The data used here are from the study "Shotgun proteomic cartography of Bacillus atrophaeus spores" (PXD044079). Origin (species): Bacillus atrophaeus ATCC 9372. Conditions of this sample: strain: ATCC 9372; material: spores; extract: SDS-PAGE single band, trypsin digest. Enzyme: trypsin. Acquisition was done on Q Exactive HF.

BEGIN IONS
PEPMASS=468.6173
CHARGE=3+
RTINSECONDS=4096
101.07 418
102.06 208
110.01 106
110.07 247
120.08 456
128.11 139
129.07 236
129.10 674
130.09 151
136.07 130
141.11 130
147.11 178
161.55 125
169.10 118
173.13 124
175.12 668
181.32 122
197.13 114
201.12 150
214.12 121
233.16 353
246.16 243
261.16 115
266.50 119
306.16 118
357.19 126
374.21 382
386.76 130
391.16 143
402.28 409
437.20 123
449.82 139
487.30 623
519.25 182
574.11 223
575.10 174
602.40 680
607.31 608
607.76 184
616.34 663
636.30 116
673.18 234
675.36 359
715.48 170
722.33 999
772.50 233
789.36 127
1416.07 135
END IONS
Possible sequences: {"KGEFGIGLSIVKR": 0.99}
Formula: C64H110N18O17
Precursor mass error: +0.3 ppm
Share of listed intensity explained: 27%
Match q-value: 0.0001
Source protein: histidine kinase (BATR1942_14420, A0ABM5M186)
Residues whose order the peaks leave open: K1-G5, S9-I10, V11-K12
Assigned peaks: 602.40: y5 | 175.12: y1 | 120.08: immonium F | 402.28: y3 | 772.50: y7 | 102.06: immonium E | 519.25: b5 | 715.48: y6 | 391.16: int GEFG | 386.76: y7++ | 169.10: b2-NH3